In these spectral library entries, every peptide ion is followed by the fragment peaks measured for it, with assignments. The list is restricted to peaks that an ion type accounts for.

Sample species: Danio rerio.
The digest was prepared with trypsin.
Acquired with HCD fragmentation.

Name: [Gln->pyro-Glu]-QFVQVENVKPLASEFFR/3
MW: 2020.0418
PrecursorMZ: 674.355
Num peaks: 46
175.120 66 y1
183.150 55 int. PL-CO
186.124 79 int. NV-CO
200.140 70 int. VQ-CO
211.109 46 int. VE-H2O
211.145 24 int. PL
214.120 31 int. NV
226.083 40 int. EN-H2O
228.135 162 int. VQ
228.171 61 int. VK
229.118 70 int. VE
231.113 76 a2
244.093 128 int. EN
259.109 21 b2
282.182 33 int. PLA
330.182 92 a3
343.162 155 int. VEN
358.177 154 b3
375.204 39 int. FVQ
442.231 37 int. VENV
469.257 51 y3
483.758 60 y8++
486.236 87 b4
547.803 102 y9++
585.306 44 b5
598.302 29 y4
654.362 28 y11++
654.861 32 y11++ iso1
685.333 106 y5
709.878 43 y12-H2O++
718.883 67 y12++
719.385 92 y12++ iso1
756.369 167 y6
768.415 80 y13++
768.918 99 y13++ iso1
823.443 25 y14-H2O++
823.936 125 y14-NH3++
832.444 45 y14++
869.451 74 y7
927.461 32 b8
948.501 27 y8-H2O
966.507 999 y8
1094.603 167 y9
1193.672 30 y10
1307.724 20 y11
1436.760 23 y12
Conf.: confident

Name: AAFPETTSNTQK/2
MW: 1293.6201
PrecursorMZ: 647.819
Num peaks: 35
143.082 152 b2
147.113 101 y1
199.108 290 int. PE-CO
217.134 74 int. FP-CO
227.103 358 int. PE
230.114 20 int. TQ
245.129 163 int. FP
257.161 22 y2-H2O
258.145 51 y2-NH3
275.172 49 y2
290.151 62 b3
310.140 34 int. PET-H2O
328.151 96 int. PET
374.172 29 int. FPE
376.220 70 y3
429.198 27 int. PETT
473.236 22 y4-NH3
490.263 75 y4
494.242 275 y9-H2O++
503.247 844 y9++
576.781 136 y10++
577.294 179 y5
630.275 45 int. PETTSN
660.332 23 y6-H2O
678.344 244 y6
761.381 55 y7-H2O
762.370 46 y7-NH3
779.391 689 y7
890.424 104 y8-H2O
891.416 47 y8-NH3
908.434 463 y8
987.477 102 y9-H2O
988.463 106 y9-NH3
1005.487 999 y9
1152.560 38 y10
Conf.: confident

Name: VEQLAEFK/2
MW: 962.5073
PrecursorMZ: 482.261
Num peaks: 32
101.071 279 Q immonium
102.055 460 E immonium
120.081 134 F immonium
129.103 276 y1-H2O
130.087 156 y1-NH3
147.113 339 y1
173.093 300 int. AE-CO
185.129 74 int. LA
201.088 333 int. AE
201.124 999 a2
214.156 71 int. QL-CO
229.119 420 b2
240.098 130 int. EQ-H2O
242.151 72 int. QL
258.109 112 int. EQ
276.173 66 y2-H2O
294.182 599 y2
296.161 88 int. LAE-H2O
313.188 53 int. QLA
314.172 116 int. LAE
357.178 98 b3
359.200 112 y6-H2O++
405.214 219 y3-H2O
423.225 154 y3
442.231 118 int. EQLA
494.263 445 y4
607.346 399 y5
717.396 200 y6-H2O
718.381 391 y6-NH3
735.406 371 y6
846.435 92 y7-H2O
864.448 357 y7
Conf.: confident